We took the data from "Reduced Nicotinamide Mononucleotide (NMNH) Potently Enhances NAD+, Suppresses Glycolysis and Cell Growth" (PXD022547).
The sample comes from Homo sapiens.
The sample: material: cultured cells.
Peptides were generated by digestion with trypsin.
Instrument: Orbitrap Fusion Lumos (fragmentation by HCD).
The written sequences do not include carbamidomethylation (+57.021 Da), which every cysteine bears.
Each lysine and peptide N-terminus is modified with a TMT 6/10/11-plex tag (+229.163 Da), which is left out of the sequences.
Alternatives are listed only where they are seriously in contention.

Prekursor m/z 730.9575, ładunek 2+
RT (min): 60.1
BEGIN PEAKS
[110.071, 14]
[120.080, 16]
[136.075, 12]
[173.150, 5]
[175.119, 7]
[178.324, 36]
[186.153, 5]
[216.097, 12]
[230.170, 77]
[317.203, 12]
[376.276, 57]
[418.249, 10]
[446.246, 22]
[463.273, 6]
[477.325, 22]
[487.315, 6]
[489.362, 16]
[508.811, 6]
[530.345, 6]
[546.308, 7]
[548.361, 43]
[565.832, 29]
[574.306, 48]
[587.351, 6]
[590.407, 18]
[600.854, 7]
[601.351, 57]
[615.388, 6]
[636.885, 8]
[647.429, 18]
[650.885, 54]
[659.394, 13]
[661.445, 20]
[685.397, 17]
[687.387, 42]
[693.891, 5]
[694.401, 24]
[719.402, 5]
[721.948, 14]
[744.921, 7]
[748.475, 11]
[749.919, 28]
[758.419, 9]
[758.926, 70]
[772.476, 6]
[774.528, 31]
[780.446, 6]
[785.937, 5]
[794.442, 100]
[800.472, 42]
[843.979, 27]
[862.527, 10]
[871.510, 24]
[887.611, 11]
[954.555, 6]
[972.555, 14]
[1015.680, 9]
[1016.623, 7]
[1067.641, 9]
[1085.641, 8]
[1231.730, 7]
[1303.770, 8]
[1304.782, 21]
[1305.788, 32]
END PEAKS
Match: SEQILATLK [99%]
Modifications: only the fixed ones | Formula: C60[13C]8H119N13[15N]2O19 | Monoisotopic mass: 1459.9016 Da | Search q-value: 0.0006 | Source protein: Pre-mRNA-processing factor 19 (PRPF19, Q9UMS4) | Organism: Homo sapiens | Peptide ends: one end was not made by the enzyme | Residues the ladder does not order: none
Interpreted peaks:
BEGIN PEAKS
[110.071, 14] [n/a]
[120.080, 16] [n/a]
[136.075, 12] [n/a]
[173.150, 5] [n/a]
[175.119, 7] [n/a]
[178.324, 36] [n/a]
[186.153, 5] [n/a]
[216.097, 12] [n/a]
[230.170, 77] [cleaved tag]
[317.203, 12] [b1]
[376.276, 57] [y1]
[418.249, 10] [a2]
[446.246, 22] [b2]
[463.273, 6] [n/a]
[477.325, 22] [n/a]
[487.315, 6] [n/a]
[489.362, 16] [y2]
[508.811, 6] [n/a]
[530.345, 6] [n/a]
[546.308, 7] [a3]
[548.361, 43] [n/a]
[565.832, 29] [n/a]
[574.306, 48] [b3]
[587.351, 6] [n/a]
[590.407, 18] [y3]
[600.854, 7] [n/a]
[601.351, 57] [n/a]
[615.388, 6] [n/a]
[636.885, 8] [n/a]
[647.429, 18] [n/a]
[650.885, 54] [n/a]
[659.394, 13] [a4]
[661.445, 20] [y4]
[685.397, 17] [n/a]
[687.387, 42] [b4]
[693.891, 5] [n/a]
[694.401, 24] [n/a]
[719.402, 5] [n/a]
[721.948, 14] [prec-H2O 2+]
[744.921, 7] [n/a]
[748.475, 11] [n/a]
[749.919, 28] [n/a]
[758.419, 9] [n/a]
[758.926, 70] [n/a]
[772.476, 6] [a5]
[774.528, 31] [y5]
[780.446, 6] [n/a]
[785.937, 5] [n/a]
[794.442, 100] [n/a]
[800.472, 42] [b5]
[843.979, 27] [n/a]
[862.527, 10] [n/a]
[871.510, 24] [b6]
[887.611, 11] [y6]
[954.555, 6] [b7-H2O]
[972.555, 14] [b7]
[1015.680, 9] [y7]
[1016.623, 7] [n/a]
[1067.641, 9] [n/a]
[1085.641, 8] [b8]
[1231.730, 7] [n/a]
[1303.770, 8] [n/a]
[1304.782, 21] [n/a]
[1305.788, 32] [n/a]
END PEAKS